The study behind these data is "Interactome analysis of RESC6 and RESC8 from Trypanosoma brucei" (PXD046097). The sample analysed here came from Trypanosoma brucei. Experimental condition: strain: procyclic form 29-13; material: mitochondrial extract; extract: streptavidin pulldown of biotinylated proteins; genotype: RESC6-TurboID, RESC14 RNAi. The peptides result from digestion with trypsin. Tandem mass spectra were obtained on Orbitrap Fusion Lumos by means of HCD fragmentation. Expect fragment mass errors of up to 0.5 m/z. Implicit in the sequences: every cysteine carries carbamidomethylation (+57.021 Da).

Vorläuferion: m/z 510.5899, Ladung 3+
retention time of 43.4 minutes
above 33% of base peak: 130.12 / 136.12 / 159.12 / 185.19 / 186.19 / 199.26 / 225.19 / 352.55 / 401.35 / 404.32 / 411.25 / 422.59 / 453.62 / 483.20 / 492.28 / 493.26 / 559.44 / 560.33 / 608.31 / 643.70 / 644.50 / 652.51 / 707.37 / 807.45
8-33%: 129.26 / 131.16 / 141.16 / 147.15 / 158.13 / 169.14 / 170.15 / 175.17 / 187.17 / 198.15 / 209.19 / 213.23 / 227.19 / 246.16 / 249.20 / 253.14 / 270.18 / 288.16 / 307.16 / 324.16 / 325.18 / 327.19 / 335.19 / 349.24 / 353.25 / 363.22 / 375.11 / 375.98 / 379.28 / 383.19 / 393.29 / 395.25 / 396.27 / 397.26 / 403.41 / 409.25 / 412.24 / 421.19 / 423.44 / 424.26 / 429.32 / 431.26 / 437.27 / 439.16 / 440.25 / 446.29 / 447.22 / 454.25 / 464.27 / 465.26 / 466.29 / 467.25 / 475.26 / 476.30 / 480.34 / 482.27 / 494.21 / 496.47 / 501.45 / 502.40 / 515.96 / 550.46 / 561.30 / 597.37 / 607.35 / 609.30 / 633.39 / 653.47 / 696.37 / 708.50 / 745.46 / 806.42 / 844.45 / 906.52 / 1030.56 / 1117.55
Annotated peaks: y1-NH3 at 158.13, immonium W at 159.12, y1 at 175.17, a2 at 199.26, b2-H2O at 209.19, b2 at 227.19, y3 at 349.24, b3-H2O at 395.25, y7 2+ at 422.59, y8 2+ at 480.34, b4-H2O at 482.27, y9 2+ at 515.96, y10 2+ at 559.44, y5 at 608.31, y5 13C at 609.30, y11 2+ at 652.51, y6 at 707.37, y6 13C at 708.50, y7 at 844.45, y9 at 1030.56, y10 at 1117.55
Leading candidate: LLWSADHVVCSSR (99%)
Mods: only the fixed ones | Elemental formula: C66H104N20O20S | Monoisotopic mass: 1528.7456 Da | Mass error: +1.5 ppm | Bond coverage: 9 of 12 | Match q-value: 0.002 | Source protein: Uncharacterized protein (Tb03.25B21.30, Q57XK5) | Protein positions: 1126-1138 | Organism: Trypanosoma brucei | Precursor neutral mass: 1528.748 Da